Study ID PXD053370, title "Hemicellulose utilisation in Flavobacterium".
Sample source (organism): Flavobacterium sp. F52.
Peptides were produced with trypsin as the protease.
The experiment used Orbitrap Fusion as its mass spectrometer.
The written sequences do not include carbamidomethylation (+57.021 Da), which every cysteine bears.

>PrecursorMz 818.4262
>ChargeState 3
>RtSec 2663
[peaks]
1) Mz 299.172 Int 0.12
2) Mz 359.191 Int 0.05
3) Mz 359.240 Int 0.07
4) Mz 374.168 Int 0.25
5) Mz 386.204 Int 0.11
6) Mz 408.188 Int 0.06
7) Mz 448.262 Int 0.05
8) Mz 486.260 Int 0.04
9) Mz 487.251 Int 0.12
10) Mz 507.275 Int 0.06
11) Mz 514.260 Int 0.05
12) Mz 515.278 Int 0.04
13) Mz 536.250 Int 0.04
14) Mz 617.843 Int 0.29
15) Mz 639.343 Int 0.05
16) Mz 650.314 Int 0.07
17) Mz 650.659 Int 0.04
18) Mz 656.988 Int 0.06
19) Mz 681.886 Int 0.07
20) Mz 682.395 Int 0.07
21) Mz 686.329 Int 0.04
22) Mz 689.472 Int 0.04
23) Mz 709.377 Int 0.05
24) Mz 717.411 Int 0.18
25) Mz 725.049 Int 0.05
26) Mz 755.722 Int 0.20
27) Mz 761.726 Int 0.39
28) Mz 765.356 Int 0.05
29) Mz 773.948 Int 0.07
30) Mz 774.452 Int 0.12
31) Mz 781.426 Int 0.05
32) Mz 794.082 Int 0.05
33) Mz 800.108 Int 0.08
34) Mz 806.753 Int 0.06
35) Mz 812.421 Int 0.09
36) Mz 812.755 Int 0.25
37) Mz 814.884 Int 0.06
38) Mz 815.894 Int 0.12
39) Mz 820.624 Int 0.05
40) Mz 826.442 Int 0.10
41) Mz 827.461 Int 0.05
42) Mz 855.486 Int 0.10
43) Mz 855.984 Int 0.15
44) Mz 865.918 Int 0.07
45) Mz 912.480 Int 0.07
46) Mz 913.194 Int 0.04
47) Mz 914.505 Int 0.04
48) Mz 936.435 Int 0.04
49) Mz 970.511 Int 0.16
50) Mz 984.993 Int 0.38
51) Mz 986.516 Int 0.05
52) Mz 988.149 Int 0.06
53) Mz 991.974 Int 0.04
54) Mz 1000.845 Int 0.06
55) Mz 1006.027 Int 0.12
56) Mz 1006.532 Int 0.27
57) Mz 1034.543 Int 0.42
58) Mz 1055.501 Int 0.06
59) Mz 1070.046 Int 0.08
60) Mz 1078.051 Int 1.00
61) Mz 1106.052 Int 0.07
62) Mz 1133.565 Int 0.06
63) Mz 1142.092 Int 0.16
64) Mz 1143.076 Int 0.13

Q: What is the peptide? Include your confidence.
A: GLQSGADDYLAKPFLFEELLAR
Est. probability: 99%

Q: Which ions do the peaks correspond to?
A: y3 at 359.240 | y10(2+) at 617.843 | y11(2+) at 681.886 | y12(2+) at 717.411 | y13(2+) at 773.948 | y14(2+) at 855.486 | y16(2+) at 970.511 | y17(2+) at 1006.027 | y18(2+) at 1034.543 | y19(2+) at 1078.051 | y20(2+) at 1142.092 | y20(3+) at 761.726 | b3 at 299.172 | b4 at 386.204 | b6 at 514.260 | y20-NH3(2+) at 1133.565 | b13-NH3(2+) at 650.314 | precursor-H2O(3+) at 812.421 | precursor-NH3(3+) at 812.755 | y13(2+) 13C at 774.452 | y14(2+) 13C at 855.984 | y17(2+) 13C at 1006.532